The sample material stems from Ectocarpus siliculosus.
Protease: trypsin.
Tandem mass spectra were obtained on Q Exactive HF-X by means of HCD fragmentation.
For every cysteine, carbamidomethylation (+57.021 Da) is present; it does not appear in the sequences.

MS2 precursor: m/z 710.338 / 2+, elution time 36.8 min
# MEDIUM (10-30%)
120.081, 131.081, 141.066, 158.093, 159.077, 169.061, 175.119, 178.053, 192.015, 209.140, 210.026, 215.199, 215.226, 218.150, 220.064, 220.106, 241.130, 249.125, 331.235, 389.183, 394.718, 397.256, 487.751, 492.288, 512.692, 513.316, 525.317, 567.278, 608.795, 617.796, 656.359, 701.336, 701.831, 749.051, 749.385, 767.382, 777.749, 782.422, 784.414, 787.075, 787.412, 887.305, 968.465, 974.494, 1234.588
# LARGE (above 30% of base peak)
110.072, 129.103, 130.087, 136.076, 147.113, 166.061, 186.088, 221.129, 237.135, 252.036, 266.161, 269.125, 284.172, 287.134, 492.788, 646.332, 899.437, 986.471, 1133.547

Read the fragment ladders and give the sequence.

A neutral mass of 1418.661 Da follows from the precursor at m/z 710.338 with charge 2+.

The y-ion series, read from the C-terminus, with a start of 19.018 (water plus a proton):
y1 147.113: +128.095 = K
y2 284.172: +137.059 = H
y3 397.256: +113.084 = L/I
y4 525.317: +128.061 = Q
y5 656.359: +131.042 = M
y6 784.414: +128.055 = Q
y7 899.437: +115.023 = D
y8 986.471: +87.034 = S
y9 1133.547: +147.076 = F
y10 1234.588: +101.041 = T
Subtracting the last y ion from MH+: 185.08 = perhaps A + N, or G + Q (order unknown)

For the b series, read from the N-terminus and start from a proton (1.007):
b2 186.088: +185.081 = perhaps A + N, or G + Q (order unknown)
b3 287.134: +101.046 = T

What the steps support is [185.081 Da]TFSDQMQLHK; they leave the rest open. Leu and Ile weigh the same, so both are written L.

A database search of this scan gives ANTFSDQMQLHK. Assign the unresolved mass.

185.081 = AN (calculated 185.080)
Its calculated mass is 1418.661 Da, and the precursor gives 1418.661.

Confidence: 99%
Identified fragments: imm(H) at 110.072, imm(F) at 120.081, y1-H2O at 129.103, y1-NH3 at 130.087, y1 at 147.113, a2 at 158.093, b2-NH3 at 169.061, b2 at 186.088, int TF-CO at 221.129, int TF at 249.125, y2-H2O at 266.161, b3-H2O at 269.125, y2 at 284.172, b3 at 287.134, y3 at 397.256, y4 at 525.317, y9 2+ at 567.278, y10-H2O 2+ at 608.795, y10 2+ at 617.796, y5 at 656.359, precursor-H2O 2+ at 701.336, precursor-NH3 2+ at 701.831, y6-NH3 at 767.382, y6 at 784.414, y7 at 899.437, y8-H2O at 968.465, y8 at 986.471, y9 at 1133.547, y10 at 1234.588